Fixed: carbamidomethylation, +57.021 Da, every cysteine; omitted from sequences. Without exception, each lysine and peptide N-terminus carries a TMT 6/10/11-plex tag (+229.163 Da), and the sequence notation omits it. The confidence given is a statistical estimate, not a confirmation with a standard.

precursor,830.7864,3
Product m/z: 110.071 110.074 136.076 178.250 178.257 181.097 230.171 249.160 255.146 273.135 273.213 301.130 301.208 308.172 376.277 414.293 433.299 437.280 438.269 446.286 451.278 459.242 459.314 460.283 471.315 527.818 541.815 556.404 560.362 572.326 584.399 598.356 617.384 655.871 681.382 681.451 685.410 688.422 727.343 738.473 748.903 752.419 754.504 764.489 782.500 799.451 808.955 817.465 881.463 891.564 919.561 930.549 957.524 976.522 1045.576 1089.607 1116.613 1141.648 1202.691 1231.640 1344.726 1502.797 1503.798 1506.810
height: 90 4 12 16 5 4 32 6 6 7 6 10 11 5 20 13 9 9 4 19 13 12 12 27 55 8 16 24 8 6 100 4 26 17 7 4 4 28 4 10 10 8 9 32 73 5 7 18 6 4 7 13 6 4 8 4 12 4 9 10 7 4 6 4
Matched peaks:
y1 376.277
y4 681.382
y5 752.419
y6 881.463
b1 301.208
b2 414.293
b3 471.315
b4 584.399
b5 681.451
b6 782.500
b7 919.561
b7++ 460.283
b8++ 541.815
b9++ 598.356
b10++ 655.871
b12++ 748.903
y2-CH4SO 459.314
y3-CH4SO 560.362
y4-CH4SO 617.384
y5-CH4SO 688.422
y6-CH4SO 817.465
y7-CH4SO 930.549
y8-CH4SO 1045.576
y9-CH4SO 1116.613
y10-CH4SO 1231.640
y11-CH4SO 1344.726
b6-H2O 764.489
b7-H2O++ 451.278
a1 273.213
a4 556.404
a6 754.504
a7 891.564
int HY-CO 273.135
int HY 301.130
int PTHYID 727.343
imm(H) 110.071
imm(Y) 136.076
whole tag 230.171
Likeliest peptide: ALGIPTHYIDADLEAGTM(+15.99)K
Match confidence: near certain, 99%
Mods: oxidation on M18
Formula: C105[13C]8H182N24[15N]2O34S
Calculated mass: 2489.3242 Da
Precursor error: +5.3 ppm
Matched intensity: 81%
Bond coverage: 15 of 18
Peptide ends: one end was not made by the enzyme

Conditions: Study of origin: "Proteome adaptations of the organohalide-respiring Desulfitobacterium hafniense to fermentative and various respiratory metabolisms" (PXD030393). Origin (species): Desulfitobacterium hafniense DCB-2. The proteins had been digested by trypsin. The spectra come from Orbitrap Fusion Lumos, and fragmentation was by HCD.